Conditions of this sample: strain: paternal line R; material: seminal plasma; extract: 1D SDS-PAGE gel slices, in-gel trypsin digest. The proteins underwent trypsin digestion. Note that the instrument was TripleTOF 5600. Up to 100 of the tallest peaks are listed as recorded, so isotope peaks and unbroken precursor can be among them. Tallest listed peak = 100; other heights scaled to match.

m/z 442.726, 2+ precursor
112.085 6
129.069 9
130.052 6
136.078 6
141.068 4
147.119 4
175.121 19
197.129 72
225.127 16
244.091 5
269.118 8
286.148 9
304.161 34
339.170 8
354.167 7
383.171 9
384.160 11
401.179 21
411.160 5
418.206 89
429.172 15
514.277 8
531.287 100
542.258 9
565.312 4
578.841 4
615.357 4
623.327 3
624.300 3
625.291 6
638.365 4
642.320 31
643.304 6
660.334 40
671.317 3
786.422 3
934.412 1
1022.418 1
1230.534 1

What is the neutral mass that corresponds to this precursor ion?
883.437 Da, found by subtracting 1.00728 from the m/z and multiplying the difference by 2.

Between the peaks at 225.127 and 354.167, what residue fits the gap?
Subtraction gives 129.040, which matches the residue mass of glutamate (E) (129.043).

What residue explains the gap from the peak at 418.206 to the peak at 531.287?
Delta = 113.081; match: leucine or isoleucine (L/I) (residue mass 113.084).

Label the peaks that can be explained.
531.287 -> y4; 418.206 -> y3; 197.129 -> a2; 660.334 -> y5; 304.161 -> y2; 642.320 -> y5-H2O; 401.179 -> y3-NH3; 175.121 -> y1; 225.127 -> b2; 286.148 -> y2-H2O; 354.167 -> b3; 643.304 -> y5-NH3

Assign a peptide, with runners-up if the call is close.
[-17.0265]-QLELNER [0.99]

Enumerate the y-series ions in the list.
y1, y2, y3, y4 and y5.

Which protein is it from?
Vascular permeability factor (VEGFA, G1T1L9), residues 383 to 389; number of other genes with the same peptide: 1.